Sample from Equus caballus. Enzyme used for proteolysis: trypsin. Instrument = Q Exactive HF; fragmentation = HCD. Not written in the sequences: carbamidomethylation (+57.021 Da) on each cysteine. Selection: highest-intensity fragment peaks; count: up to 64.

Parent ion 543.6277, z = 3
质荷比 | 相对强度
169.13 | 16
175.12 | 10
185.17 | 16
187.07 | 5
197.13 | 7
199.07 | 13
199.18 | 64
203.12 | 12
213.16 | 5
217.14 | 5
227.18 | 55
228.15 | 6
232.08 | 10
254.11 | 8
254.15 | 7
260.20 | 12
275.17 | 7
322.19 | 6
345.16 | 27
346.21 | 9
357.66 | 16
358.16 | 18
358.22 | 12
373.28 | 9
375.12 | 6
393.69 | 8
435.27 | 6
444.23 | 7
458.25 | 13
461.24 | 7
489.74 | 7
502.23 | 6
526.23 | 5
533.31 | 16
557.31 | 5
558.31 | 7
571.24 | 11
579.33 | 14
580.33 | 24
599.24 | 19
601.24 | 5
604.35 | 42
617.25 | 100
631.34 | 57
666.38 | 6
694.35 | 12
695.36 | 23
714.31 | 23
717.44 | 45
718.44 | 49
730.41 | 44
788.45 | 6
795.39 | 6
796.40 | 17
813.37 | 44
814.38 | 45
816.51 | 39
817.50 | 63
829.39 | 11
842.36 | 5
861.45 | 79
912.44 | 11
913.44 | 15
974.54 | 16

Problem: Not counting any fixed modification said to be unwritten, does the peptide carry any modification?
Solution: No, nothing to report.

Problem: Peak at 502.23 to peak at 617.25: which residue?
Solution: That is a gap of 115.02, so it matches aspartate (D) (residue mass 115.03).

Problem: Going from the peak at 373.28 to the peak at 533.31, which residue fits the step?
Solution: The separation is 160.03, consistent with cysteine (C) with carbamidomethylation at residue mass 160.03.

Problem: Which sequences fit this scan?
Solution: KNDSGDPVVIACLIK (confidence 99%)

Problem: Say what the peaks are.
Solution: 260.20 (y2), 373.28 (y3), 533.31 (y4), 604.35 (y5), 717.44 (y6), 816.51 (y7), 502.23 (b5), 617.25 (b6), 714.31 (b7), 357.66 (b7(2+)), 813.37 (b8), 912.44 (b9), 599.24 (b6-18), 345.16 (int. IAC), 375.12 (int. DSGD), 444.23 (int. VIAC), 458.25 (int. IACL), 814.38 (b8 isotope)